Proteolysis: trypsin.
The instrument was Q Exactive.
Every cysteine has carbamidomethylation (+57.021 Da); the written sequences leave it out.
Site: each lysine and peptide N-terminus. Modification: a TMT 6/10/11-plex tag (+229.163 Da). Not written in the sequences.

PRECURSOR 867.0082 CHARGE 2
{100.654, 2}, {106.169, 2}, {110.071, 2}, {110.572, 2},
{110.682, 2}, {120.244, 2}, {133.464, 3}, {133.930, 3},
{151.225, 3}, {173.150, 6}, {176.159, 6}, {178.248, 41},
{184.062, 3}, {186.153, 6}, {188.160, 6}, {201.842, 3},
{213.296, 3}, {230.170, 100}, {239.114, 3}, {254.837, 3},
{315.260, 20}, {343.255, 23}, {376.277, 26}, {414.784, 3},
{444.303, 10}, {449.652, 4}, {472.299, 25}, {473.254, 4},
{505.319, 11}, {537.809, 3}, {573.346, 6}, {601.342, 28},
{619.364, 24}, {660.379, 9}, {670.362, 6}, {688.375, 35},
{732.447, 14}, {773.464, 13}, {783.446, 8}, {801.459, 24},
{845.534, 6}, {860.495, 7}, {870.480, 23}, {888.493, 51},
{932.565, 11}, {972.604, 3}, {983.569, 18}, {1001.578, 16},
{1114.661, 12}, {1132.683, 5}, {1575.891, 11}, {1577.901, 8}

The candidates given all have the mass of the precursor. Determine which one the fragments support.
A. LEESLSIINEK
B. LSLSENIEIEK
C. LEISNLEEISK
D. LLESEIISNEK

The answer is A. b and y ions matched to peaks: 15 for A, 3 for B, 3 for C and 7 for D.

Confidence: 0.99
Marked peaks: whole tag (230.170) | b6 (888.493) | b4 (688.375) | b3 (601.342) | y1 (376.277) | b2 (472.299) | y3 (619.364) | b5 (801.459) | b1 (343.255) | b6-H2O (870.480) | a1 (315.260) | b7-H2O (983.569) | b7 (1001.578) | y4 (732.447) | a5 (773.464) | b8 (1114.661) | y2 (505.319) | y6 (932.565) | a2 (444.303) | a4 (660.379) | b5-H2O (783.446) | a6 (860.495) | b4-H2O (670.362) | a3 (573.346) | y5 (845.534) | y8 (1132.683)